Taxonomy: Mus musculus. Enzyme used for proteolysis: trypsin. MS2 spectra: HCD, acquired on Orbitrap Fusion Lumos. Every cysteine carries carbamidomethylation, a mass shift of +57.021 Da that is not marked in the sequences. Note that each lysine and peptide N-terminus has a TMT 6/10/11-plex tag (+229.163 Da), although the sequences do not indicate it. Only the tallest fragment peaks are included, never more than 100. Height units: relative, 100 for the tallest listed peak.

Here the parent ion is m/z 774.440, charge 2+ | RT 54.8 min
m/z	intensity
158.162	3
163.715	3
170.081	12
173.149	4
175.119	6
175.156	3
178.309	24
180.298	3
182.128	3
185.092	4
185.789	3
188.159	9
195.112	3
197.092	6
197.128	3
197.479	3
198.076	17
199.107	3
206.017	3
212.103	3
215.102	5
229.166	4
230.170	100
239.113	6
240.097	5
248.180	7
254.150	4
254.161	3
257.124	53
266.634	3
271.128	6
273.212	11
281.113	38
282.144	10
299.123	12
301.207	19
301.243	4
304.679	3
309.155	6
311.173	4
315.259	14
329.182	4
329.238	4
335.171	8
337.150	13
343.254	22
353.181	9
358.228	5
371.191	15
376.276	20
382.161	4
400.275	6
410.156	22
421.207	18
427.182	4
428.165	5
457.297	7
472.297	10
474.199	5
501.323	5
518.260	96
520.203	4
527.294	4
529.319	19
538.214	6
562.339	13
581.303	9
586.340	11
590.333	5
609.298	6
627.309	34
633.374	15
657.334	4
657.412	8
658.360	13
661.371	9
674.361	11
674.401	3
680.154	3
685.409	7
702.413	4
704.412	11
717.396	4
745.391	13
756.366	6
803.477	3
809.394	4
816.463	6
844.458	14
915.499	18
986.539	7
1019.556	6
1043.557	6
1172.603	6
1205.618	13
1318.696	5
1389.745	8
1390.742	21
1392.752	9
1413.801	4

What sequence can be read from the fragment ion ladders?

The neutral mass calculated from the precursor m/z 774.440 and charge 2+ is 1546.865 Da.

The y ladder begins at 19.018 (water plus a proton) and is read from the C-terminus:
y1 376.276: +357.258 = K(+229.16)
y? 562.339: +186.063 = a gap that could be W, or A + D, or E + G
y? 633.374: +71.035 = A
y? 704.412: +71.038 = A
y? 803.477: +99.065 = V
y? 1019.556: +216.079 = a gap that could be D + T, or E + S
y? 1205.618: +186.062 = a gap that could be W, or A + D, or E + G
From the final y ion to the full peptide (MH+): 342.25 = L/I with the terminal +229.16

From the N-terminus, the b series, with one proton (1.007) as its origin:
b1 343.254: +342.247 = L/I with the terminal +229.16
b2 400.275: +57.021 = G
b3 529.319: +129.044 = E
b4 658.360: +129.041 = E
b5 745.391: +87.031 = S
b6 844.458: +99.067 = V
b7 915.499: +71.041 = A
b8 986.539: +71.040 = A
b9 1043.557: +57.018 = G
b10 1172.603: +129.046 = E
End of the b ladder to MH+ - H2O: 357.26 = K(+229.16)

The sequence assigned to this spectrum is IGEESVAAGEK, and its computed mass is 1546.861 Da. The steps do not tell L from I, so the letters chosen there are not shown by the ladders.

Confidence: 99%
Ions assigned:
* 376.276 = y1
* 562.339 = y3
* 633.374 = y4
* 704.412 = y5
* 803.477 = y6
* 1019.556 = y8
* 1205.618 = y10
* 343.254 = b1
* 400.275 = b2
* 529.319 = b3
* 658.360 = b4
* 745.391 = b5
* 844.458 = b6
* 915.499 = b7
* 986.539 = b8
* 1043.557 = b9
* 1172.603 = b10
* 315.259 = a1
* 501.323 = a3
* 717.396 = a5
* 816.463 = a6
* 329.182 = internal SVAA
* 230.170 = cleaved tag